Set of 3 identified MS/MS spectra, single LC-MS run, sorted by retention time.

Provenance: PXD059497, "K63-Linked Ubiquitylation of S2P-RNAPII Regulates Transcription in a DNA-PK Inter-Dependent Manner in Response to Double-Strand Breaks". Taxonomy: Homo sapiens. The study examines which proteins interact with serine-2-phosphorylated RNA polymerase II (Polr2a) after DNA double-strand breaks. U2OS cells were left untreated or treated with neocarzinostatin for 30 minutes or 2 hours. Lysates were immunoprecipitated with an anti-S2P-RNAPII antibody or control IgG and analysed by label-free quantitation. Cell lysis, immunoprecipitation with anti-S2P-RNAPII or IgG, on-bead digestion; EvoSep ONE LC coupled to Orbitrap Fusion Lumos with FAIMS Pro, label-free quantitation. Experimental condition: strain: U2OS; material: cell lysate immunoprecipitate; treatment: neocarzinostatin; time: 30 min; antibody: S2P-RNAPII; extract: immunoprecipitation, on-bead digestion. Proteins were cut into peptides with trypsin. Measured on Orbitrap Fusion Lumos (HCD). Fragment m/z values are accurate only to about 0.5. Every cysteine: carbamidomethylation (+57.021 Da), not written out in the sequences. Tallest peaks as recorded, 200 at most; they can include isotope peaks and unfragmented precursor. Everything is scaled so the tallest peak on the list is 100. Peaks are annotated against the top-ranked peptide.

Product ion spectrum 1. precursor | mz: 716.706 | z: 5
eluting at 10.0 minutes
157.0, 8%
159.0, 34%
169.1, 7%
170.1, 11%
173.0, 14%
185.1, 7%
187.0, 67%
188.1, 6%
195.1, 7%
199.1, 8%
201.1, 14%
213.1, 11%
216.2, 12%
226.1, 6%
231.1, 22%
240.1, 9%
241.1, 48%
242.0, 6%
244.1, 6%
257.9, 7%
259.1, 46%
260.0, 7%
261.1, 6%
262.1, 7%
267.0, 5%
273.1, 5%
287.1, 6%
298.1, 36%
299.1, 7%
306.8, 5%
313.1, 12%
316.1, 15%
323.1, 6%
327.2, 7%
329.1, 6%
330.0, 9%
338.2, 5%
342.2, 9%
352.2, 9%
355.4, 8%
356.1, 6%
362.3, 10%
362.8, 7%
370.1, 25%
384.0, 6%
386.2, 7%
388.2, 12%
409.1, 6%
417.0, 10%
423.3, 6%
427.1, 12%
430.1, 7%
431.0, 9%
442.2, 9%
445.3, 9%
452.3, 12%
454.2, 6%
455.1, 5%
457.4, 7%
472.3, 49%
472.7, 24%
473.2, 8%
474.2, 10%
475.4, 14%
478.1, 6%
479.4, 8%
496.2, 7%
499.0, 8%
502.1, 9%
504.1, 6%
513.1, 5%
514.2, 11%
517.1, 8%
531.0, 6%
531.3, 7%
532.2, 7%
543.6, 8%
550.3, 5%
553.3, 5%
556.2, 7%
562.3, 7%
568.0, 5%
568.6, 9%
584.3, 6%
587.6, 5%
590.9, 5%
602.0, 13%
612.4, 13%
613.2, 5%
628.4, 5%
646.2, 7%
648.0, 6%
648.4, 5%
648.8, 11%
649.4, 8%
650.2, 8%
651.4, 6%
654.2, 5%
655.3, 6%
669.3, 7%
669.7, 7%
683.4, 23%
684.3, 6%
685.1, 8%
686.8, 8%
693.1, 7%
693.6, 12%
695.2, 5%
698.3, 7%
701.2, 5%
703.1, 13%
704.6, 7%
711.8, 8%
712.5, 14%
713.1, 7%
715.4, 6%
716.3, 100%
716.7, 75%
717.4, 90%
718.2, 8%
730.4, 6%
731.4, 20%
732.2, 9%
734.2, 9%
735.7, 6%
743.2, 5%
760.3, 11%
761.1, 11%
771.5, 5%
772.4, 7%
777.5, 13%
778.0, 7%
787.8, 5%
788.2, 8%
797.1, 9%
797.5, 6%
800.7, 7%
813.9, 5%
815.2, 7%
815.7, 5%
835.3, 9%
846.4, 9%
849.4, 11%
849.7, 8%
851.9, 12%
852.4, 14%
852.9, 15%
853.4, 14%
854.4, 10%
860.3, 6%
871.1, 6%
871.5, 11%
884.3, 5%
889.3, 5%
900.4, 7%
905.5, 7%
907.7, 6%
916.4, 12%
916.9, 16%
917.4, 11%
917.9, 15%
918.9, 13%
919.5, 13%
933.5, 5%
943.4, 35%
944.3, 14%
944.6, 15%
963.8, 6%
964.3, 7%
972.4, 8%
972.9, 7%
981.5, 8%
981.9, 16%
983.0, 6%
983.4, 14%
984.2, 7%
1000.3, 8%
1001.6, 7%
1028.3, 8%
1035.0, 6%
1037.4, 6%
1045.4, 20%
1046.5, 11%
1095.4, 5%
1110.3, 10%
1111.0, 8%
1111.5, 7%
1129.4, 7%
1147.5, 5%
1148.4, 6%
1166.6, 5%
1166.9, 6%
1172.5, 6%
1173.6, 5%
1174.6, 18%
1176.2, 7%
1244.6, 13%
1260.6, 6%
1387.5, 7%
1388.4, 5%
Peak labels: 472.3 y8^2 | 943.4 y8 | 683.4 y6 | 1045.4 y19^2 | 731.4 b7 | 1174.6 y21^2 | 475.4 y4 | 944.3 y8 13C | 201.1 b2 | 612.4 y5 | 1244.6 y11 | 916.4 y17^2 | 851.9 y16^2 | 362.3 y3 | 732.2 b7 13C | 846.4 y7 | 386.2 b4 | 860.3 b8 | 684.3 y6 13C | 329.1 b3 | 613.2 y5 13C | 1095.4 b21-H2O^2 | 587.6 y10^2 | 889.3 a9 | 306.8 y5^2
Top candidate: AEQGSEEEGEGEEEEEEGGESKADDPYAHLSKK (very strong)
Explained intensity: 15% | Bonds covered: 17 of 32 | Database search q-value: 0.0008 | Organism: Homo sapiens | Stretches of unproven order: A1-E2, S5-E7, G9-E12, G18-K22, S31-K33

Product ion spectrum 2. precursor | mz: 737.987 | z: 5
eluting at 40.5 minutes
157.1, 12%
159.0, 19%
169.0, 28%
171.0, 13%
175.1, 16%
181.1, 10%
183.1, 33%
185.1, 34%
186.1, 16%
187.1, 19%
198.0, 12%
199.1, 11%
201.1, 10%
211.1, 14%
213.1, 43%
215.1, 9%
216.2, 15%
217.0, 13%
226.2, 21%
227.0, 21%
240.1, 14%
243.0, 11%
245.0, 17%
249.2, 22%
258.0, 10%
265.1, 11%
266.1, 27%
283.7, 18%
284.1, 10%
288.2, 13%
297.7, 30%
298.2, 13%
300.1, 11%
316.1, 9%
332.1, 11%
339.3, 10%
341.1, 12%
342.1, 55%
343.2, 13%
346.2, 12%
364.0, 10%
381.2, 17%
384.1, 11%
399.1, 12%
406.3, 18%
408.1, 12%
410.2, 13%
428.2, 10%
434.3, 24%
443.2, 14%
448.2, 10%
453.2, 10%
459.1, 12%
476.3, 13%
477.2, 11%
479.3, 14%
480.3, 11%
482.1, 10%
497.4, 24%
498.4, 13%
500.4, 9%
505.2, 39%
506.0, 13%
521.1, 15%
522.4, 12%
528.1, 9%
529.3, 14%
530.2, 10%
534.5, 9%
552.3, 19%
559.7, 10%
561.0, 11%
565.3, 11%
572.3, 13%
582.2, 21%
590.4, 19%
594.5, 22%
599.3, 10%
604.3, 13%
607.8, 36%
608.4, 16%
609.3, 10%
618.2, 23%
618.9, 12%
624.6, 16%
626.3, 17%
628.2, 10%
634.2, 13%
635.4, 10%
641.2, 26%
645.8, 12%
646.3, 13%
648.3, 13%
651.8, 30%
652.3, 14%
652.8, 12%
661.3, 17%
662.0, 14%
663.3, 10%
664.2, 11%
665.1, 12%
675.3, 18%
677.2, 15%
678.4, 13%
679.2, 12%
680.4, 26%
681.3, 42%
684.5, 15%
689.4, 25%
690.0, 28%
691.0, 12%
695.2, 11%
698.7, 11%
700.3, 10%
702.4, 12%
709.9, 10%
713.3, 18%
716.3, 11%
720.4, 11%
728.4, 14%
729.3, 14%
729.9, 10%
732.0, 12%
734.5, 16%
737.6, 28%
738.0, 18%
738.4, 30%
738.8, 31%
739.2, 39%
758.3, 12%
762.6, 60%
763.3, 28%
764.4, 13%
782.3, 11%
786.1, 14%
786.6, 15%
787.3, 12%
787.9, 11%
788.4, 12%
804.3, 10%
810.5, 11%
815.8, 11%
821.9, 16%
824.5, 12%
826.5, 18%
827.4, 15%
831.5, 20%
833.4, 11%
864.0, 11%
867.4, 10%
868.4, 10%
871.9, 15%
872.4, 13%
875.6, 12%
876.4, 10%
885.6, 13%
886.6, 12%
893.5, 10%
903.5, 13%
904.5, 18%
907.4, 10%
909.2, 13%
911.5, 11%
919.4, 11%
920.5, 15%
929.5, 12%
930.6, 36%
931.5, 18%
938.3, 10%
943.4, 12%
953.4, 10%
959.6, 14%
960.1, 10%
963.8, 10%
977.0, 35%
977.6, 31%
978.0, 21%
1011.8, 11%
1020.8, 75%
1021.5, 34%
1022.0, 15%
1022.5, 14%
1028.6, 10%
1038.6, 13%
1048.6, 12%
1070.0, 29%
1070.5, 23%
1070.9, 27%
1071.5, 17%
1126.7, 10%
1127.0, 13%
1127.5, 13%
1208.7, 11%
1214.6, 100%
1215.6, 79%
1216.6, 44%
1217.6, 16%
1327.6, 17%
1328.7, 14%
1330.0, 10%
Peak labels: 1214.6 y10 | 1215.6 y10 13C | 1020.8 y18^2 | 762.6 b8 | 930.6 b10 | 607.8 y10^2 | 977.0 y17^2 | 297.7 b6^2 | 497.4 b5 | 594.5 b6 | 831.5 y6 | 931.5 b10 13C | 1327.6 y11 | 175.1 y1 | 959.6 y7 | 443.2 y3 | 1328.7 y11 13C | 572.3 y4 | 700.3 y5 | 1126.7 y20^2
Top candidate: ASKPLPPAPAPDEYLVSPITGEKIPASKMQEHMR (very strong)
Explained intensity: 19% | Bonds covered: 15 of 33 | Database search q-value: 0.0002 | Organism: Homo sapiens | Stretches of unproven order: A1-L5, P7-A8, P9-A10, P11-Y14, L15-V16, P18-K23, P25-S27, H32-M33

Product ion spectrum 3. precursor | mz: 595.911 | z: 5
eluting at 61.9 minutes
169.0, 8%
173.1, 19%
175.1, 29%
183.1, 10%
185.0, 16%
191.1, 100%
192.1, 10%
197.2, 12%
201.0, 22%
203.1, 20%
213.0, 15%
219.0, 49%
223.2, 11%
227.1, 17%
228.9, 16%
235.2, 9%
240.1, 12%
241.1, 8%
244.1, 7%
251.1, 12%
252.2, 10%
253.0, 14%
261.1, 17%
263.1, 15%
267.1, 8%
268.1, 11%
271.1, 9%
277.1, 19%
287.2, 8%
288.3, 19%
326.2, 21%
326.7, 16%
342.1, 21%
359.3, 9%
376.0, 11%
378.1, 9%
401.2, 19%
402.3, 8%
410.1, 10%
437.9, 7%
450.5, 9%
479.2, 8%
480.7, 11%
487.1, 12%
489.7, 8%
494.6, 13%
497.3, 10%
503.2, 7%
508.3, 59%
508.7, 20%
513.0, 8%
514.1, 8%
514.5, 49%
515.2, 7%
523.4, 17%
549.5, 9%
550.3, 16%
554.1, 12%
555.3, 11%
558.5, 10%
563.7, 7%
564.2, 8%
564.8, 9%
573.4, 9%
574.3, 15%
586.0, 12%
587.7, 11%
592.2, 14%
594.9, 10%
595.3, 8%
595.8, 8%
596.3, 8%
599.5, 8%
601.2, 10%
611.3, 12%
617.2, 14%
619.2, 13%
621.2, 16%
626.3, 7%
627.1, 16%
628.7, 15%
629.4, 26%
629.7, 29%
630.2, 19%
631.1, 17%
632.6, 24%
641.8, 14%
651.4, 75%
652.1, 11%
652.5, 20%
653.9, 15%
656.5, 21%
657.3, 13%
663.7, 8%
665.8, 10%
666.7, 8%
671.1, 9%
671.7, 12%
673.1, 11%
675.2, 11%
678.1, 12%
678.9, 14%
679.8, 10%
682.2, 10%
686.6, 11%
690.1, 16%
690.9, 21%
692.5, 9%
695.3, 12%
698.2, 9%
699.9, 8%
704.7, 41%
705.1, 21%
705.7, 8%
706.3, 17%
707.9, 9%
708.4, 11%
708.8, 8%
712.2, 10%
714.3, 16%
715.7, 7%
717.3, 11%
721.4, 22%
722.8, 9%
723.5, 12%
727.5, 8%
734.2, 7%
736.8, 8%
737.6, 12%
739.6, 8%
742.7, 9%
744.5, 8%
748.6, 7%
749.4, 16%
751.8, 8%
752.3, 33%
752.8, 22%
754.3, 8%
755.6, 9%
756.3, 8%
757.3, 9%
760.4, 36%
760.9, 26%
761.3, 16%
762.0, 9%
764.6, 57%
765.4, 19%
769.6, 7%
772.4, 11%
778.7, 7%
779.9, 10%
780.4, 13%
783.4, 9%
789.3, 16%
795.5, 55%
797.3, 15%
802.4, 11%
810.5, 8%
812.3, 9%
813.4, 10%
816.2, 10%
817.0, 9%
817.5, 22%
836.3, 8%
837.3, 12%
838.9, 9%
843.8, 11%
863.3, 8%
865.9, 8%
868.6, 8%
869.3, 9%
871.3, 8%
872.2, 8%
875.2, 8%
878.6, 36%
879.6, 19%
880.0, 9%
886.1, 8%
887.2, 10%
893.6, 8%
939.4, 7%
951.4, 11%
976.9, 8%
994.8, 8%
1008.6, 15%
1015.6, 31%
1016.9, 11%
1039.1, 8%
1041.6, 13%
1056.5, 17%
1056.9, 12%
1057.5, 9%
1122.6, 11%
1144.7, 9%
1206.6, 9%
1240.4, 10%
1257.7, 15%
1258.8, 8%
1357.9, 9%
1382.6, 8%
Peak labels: 191.1 a2 | 651.4 y5 | 508.3 y8^2 | 764.6 y6 | 514.5 y4 | 219.0 b2 | 704.7 y17^3 | 878.6 y7 | 760.4 y12^2 | 1015.6 y8 | 175.1 y1 | 879.6 y7 13C | 765.4 y6 13C | 288.3 y2 | 401.2 y3 | 1257.7 y10 | 1206.6 b10 | 1144.7 y9 | 810.5 b13^2 | 1258.8 y10 13C
Top candidate: FATEKQCPEDHLYVLEHNLHLLIR (very strong)
Explained intensity: 24% | Bonds covered: 15 of 23 | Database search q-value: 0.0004 | Organism: Homo sapiens | Stretches of unproven order: F1-A2, T3-C7, P8-D10, H11-L12